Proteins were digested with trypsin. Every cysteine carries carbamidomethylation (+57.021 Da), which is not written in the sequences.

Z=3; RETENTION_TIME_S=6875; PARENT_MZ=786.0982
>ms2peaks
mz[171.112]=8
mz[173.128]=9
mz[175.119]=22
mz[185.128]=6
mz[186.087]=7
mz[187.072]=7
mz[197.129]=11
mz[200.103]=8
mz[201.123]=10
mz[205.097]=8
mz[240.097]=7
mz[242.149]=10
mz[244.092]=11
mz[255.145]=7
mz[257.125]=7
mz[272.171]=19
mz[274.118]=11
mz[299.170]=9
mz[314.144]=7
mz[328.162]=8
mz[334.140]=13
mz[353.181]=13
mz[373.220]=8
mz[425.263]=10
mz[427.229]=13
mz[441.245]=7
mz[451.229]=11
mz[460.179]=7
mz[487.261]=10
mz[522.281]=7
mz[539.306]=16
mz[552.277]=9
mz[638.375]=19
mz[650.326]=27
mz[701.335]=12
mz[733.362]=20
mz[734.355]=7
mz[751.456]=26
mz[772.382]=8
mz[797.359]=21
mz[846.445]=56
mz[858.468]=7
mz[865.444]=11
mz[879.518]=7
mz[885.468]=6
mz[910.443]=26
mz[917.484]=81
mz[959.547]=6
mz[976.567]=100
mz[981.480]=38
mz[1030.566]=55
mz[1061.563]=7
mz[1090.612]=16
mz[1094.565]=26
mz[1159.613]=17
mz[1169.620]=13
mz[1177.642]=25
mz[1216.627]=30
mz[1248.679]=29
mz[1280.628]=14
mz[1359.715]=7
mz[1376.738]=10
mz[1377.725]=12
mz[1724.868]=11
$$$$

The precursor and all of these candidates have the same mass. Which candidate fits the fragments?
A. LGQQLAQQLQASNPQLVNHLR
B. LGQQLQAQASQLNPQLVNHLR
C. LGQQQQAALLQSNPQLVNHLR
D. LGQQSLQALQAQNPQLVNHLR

A, which is LGQQLAQQLQASNPQLVNHLR. The matched b and y ions number 14 for A, 11 for B, 12 for C and 11 for D.

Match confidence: confident, 99%
Explained peaks:
mz,ion
175.119,y1+
425.263,y3+
539.306,y4+
638.375,y5+
751.456,y6+
879.518,y7+
976.567,y8+
1090.612,y9+
1177.642,y10+
1248.679,y11+
1376.738,y12+
171.112,b2+
299.170,b3+
427.229,b4+
522.281,y4-NH3+
959.547,y8-NH3+
1359.715,y12-NH3+
314.144,internal-GQQ
328.162,internal-AQQ
441.245,internal-QQLA
Further peaks fit a co-eluting peptide: GSFGELALM[Oxidation]YNTPR (2+), giving y2+ 272.171, y3+ 373.220, y4+ 487.261, y5+ 650.326, y6+ 797.359, y7+ 910.443, y8+ 981.480, y9+ 1094.565, y11+ 1280.628